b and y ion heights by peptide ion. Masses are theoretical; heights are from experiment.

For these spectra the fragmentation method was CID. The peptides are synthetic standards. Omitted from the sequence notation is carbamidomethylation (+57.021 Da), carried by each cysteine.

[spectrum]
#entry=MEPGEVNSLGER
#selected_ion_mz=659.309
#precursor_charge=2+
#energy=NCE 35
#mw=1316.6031
261.090 (0.02) b2
529.267 (1.00) y10^2
675.342 (0.02) y6
774.410 (0.02) y7
1057.527 (0.09) y10

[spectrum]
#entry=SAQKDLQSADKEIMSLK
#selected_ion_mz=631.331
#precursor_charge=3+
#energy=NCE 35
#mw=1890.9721
239.638 (0.09) y4^2
260.197 (0.04) y2
287.135 (0.04) b3
296.180 (0.02) y5^2
347.229 (0.10) y3
360.702 (0.01) y6^2
386.203 (0.02) b7^2
415.230 (0.05) b4
424.749 (0.17) y7^2
429.719 (0.02) b8^2
465.238 (0.02) b9^2
478.269 (0.14) y4
482.263 (0.10) y8^2
517.781 (0.09) y9^2
522.751 (0.03) b10^2
530.257 (0.21) b5
561.297 (0.24) y10^2
586.799 (0.08) b11^2
591.353 (0.20) y5
625.326 (0.16) y11^2
643.341 (0.12) b6
651.320 (0.10) b12^2
681.869 (0.47) y12^2
707.862 (0.11) b13^2
720.396 (0.38) y6
739.382 (0.86) y13^2
771.400 (0.14) b7
773.383 (0.14) b14^2
803.429 (1.00) y14^2
816.898 (0.09) b15^2
848.491 (0.13) y7
858.432 (0.35) b8
867.459 (0.39) y15^2
873.441 (0.14) b16^2
902.977 (0.03) y16^2
929.469 (0.06) b9
963.518 (0.16) y8
1034.555 (0.07) y9
1044.496 (0.17) b10
1121.587 (0.11) y10
1172.591 (0.01) b11

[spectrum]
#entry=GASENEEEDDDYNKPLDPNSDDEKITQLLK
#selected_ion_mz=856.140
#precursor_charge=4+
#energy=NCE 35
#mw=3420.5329
486.808 (0.03) y8^2
501.340 (0.02) y4
544.322 (0.02) y9^2
588.226 (0.02) b6
602.387 (0.01) y5
609.323 (0.06) y16^3
645.351 (0.02) y11^2
652.021 (0.04) y17^3
690.036 (0.03) y18^3
715.471 (0.03) y6
717.269 (0.02) b7
744.390 (0.07) y19^3
750.899 (0.56) y13^2
782.732 (0.13) y20^3
798.800 (0.03) b14^2
808.412 (0.06) y14^2
821.075 (0.16) y21^3
843.566 (0.12) y7
846.311 (0.05) b8
847.327 (0.10) b15^2
859.417 (0.02) y22^3
864.954 (0.02) y15^2
902.431 (0.17) y23^3
903.030 (0.53) b24^3
913.481 (0.40) y16^2
940.725 (0.04) b25^3
945.445 (0.67) y24^3
961.338 (0.07) b9
972.609 (0.03) y8
974.407 (0.01) b26^3
977.528 (0.03) y17^2
988.460 (0.48) y25^3
1009.909 (0.02) b18^2
1026.474 (1.00) y26^3
1034.550 (0.02) y18^2
1069.488 (0.20) y27^3
1076.365 (0.03) b10
1087.636 (0.02) y9
1092.483 (0.05) b29^3
1098.499 (0.16) y28^3
1116.081 (0.02) y19^2
1173.595 (0.01) y20^2
1191.392 (0.02) b11
1225.473 (0.01) b22^2
1354.455 (0.01) b12
1468.498 (0.01) b13

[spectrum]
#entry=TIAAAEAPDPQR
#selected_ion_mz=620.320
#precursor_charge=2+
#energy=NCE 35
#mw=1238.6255
175.119 (0.03) y1
215.139 (0.10) b2
286.176 (0.11) b3
303.178 (0.03) y2
342.177 (0.03) y6^2
357.213 (0.11) b4
400.230 (0.39) y3
428.250 (0.17) b5
442.217 (0.07) y8^2
477.736 (0.08) y9^2
513.254 (0.59) y10^2
515.257 (0.20) y4
557.293 (0.35) b6
612.310 (1.00) y5
628.330 (0.24) b7
683.347 (0.72) y6
725.383 (0.10) b8
812.390 (0.59) y7
840.410 (0.18) b9
883.427 (0.39) y8
937.463 (0.11) b10
954.464 (0.20) y9
1025.501 (0.39) y10
1065.521 (0.25) b11

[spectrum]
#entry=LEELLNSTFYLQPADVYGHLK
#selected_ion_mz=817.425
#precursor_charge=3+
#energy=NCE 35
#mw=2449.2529
243.134 (0.08) b2
372.177 (0.11) b3
397.256 (0.01) y3
451.740 (0.02) y8^2
454.277 (0.03) y4
485.261 (0.13) b4
500.267 (0.22) y9^2
564.296 (0.05) y10^2
598.345 (0.16) b5
617.341 (0.06) y5
620.838 (0.04) y11^2
702.370 (0.16) y12^2
712.388 (0.07) b6
716.409 (0.06) y6
775.904 (0.14) y13^2
799.420 (0.22) b7
826.428 (0.04) y14^2
831.436 (0.04) y7
869.944 (0.31) y15^2
900.467 (0.02) b8
902.473 (0.06) y8
926.965 (1.00) y16^2
983.507 (0.60) y17^2
999.526 (0.47) y9
1040.049 (0.39) y18^2
1047.536 (0.04) b9
1096.039 (0.09) b19^2
1104.570 (0.88) y19^2
1127.584 (0.05) y10
1152.581 (0.03) b20^2
1169.092 (0.07) y20^2
1210.599 (0.07) b10
1240.668 (0.02) y11
1323.683 (0.03) b11
1403.732 (0.02) y12
1451.742 (0.04) b12

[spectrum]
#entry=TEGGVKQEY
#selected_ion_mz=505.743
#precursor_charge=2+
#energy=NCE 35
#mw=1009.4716
182.081 (0.24) y1
231.098 (0.41) b2
288.119 (0.04) b3
311.124 (0.03) y2
333.676 (0.01) y5^2
345.140 (0.03) b4
350.685 (0.01) b7^2
415.206 (0.23) b8^2
439.182 (0.05) y3
444.209 (0.18) b5
455.219 (0.03) y8^2
567.277 (0.31) y4
572.304 (0.03) b6
666.346 (0.06) y5
700.362 (0.14) b7
723.367 (0.06) y6
780.389 (1.00) y7
829.405 (0.53) b8

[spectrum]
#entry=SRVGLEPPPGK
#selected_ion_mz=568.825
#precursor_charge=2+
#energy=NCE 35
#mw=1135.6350
244.140 (0.03) b2
248.150 (0.04) y5^2
301.187 (0.06) y3
370.208 (0.07) b7^2
398.240 (0.12) y4
418.735 (0.09) b8^2
447.258 (0.02) y9^2
467.261 (0.04) b9^2
495.293 (0.86) y5
513.314 (0.09) b5
624.335 (0.02) y6
642.357 (1.00) b6
739.410 (0.09) b7
794.441 (0.01) y8
836.462 (0.03) b8
893.509 (0.07) y9
990.537 (0.06) b10

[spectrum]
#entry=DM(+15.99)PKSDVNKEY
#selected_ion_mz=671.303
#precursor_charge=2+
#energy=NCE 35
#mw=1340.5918
263.070 (0.14) b2
311.124 (0.03) y2
427.698 (0.04) y7^2
439.219 (0.09) y3
452.197 (0.01) b8^2
488.217 (0.01) b4
516.245 (0.13) b9^2
540.272 (0.46) y9^2
553.262 (0.10) y4
575.249 (0.04) b5
580.766 (0.84) b10^2
613.790 (1.00) y10^2
652.330 (0.20) y5
690.276 (0.22) b6
767.357 (0.03) y6
789.345 (0.13) b7
854.389 (0.14) y7
903.388 (0.19) b8
982.484 (0.01) y8
1031.483 (0.38) b9
1079.537 (0.46) y9

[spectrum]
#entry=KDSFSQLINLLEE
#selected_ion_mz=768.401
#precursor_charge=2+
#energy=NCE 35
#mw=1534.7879
244.129 (0.03) b2
277.103 (0.10) y2
390.187 (0.14) y3
460.248 (0.02) b8^2
478.230 (0.06) b4
503.271 (0.09) y4
517.269 (0.02) b9^2
565.262 (0.14) b5
573.811 (0.16) b10^2
617.314 (0.44) y5
630.353 (0.25) b11^2
693.320 (0.30) b6
694.875 (0.62) b12^2
730.398 (0.25) y6
806.404 (0.29) b7
843.482 (0.13) y7
919.488 (1.00) b8
971.541 (0.07) y8
1033.531 (0.21) b9
1058.573 (0.09) y9
1146.615 (0.40) b10
1205.641 (0.02) y10
1259.699 (0.74) b11
1292.673 (0.05) y11
1388.742 (0.03) b12

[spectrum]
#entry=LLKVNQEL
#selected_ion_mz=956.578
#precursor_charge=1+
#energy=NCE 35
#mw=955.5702
355.270 (0.08) b3
389.203 (0.02) y3
454.339 (0.50) b4
503.246 (0.06) y4
568.382 (0.27) b5
602.314 (0.11) y5
696.440 (0.50) b6
730.409 (0.79) y6
825.483 (1.00) b7
843.493 (0.12) y7

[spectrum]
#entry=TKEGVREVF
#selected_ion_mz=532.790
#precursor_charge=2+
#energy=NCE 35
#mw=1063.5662
166.086 (0.16) y1
230.150 (0.08) b2
265.155 (0.02) y2
359.193 (0.12) b3
400.717 (0.14) b7^2
418.219 (0.04) y7^2
450.251 (1.00) b8^2
515.282 (0.35) b5
550.298 (0.10) y4
649.367 (0.06) y5
671.383 (0.06) b6
706.388 (0.53) y6
800.426 (0.06) b7
835.431 (0.78) y7
899.495 (0.22) b8

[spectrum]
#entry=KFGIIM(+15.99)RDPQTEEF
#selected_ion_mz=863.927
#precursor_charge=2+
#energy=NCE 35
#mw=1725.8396
276.171 (0.02) b2
424.171 (0.01) y3
446.276 (0.04) b4
525.219 (0.02) y4
559.360 (0.05) b5
601.821 (0.09) b10^2
641.293 (0.02) y10^2
652.345 (0.13) b11^2
653.278 (0.02) y5
697.835 (0.05) y11^2
706.396 (0.02) b6
716.866 (0.25) b12^2
726.345 (0.02) y12^2
750.330 (0.94) y6
781.388 (0.53) b13^2
799.880 (0.13) y13^2
977.524 (1.00) b8
1021.458 (0.08) y8
1074.576 (0.05) b9
1168.494 (0.10) y9
1202.635 (0.06) b10
1281.578 (0.11) y10
1303.683 (0.01) b11
1432.725 (0.01) b12
1451.683 (0.09) y12
1598.752 (0.04) y13

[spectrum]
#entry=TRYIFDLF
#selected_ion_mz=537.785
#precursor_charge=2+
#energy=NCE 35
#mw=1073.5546
166.086 (0.29) y1
258.156 (0.10) b2
279.170 (0.15) y2
394.197 (0.09) y3
398.703 (0.04) b6^2
421.219 (0.05) b3
455.245 (0.80) b7^2
487.261 (0.02) y7^2
654.350 (0.01) y5
681.372 (0.23) b5
796.399 (0.26) b6
817.413 (0.07) y6
909.483 (1.00) b7

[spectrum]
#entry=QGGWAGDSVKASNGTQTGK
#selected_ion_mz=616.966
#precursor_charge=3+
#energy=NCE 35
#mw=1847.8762
204.134 (0.02) y2
305.182 (0.05) y3
353.180 (0.01) y7^2
396.696 (0.01) y8^2
429.188 (0.02) b4
432.215 (0.03) y9^2
433.241 (0.01) y4
496.262 (0.20) y10^2
500.225 (0.02) b5
529.257 (0.02) b11^2
534.288 (0.04) y5
545.796 (0.06) y11^2
557.247 (0.01) b6
589.312 (0.32) y12^2
591.310 (0.14) y6
646.826 (0.11) y13^2
672.274 (0.01) b7
675.336 (0.70) y14^2
705.353 (0.15) y7
710.855 (1.00) y15^2
792.385 (0.16) y8
803.895 (0.09) y16^2
823.382 (0.08) b17^2
832.405 (0.30) y17^2
851.893 (0.09) b18^2
858.374 (0.01) b9
860.916 (0.10) y18^2
863.422 (0.22) y9
991.517 (0.04) y10